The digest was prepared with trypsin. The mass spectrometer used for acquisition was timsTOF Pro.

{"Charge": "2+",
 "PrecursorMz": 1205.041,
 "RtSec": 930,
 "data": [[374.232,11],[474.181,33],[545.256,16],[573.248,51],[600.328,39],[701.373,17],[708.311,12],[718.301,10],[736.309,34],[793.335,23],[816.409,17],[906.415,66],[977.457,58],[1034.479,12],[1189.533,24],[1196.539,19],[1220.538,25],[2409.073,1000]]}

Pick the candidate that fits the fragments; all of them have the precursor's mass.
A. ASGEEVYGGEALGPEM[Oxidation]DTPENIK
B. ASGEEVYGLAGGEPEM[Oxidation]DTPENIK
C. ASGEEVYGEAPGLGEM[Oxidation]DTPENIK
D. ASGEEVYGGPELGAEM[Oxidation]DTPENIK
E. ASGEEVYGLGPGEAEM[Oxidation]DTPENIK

Best fit: B
Compare the matched b and y ions: 9 for A, 12 for B, 7 for C, 9 for D and 8 for E.

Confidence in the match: 0.99
Explained peaks: 474.18 b5+, 545.26 a6+, 573.25 b6+, 600.33 y5+, 701.37 y6+, 708.31 y13-NH3++, 718.30 b7-H2O+, 736.31 b7+, 793.34 b8+, 816.41 y7+, 906.42 b9+, 977.46 b10+, 1034.48 b11+, 1189.53 y10+, 1196.54 p-NH3++, 1220.54 b13+, 2409.07 p+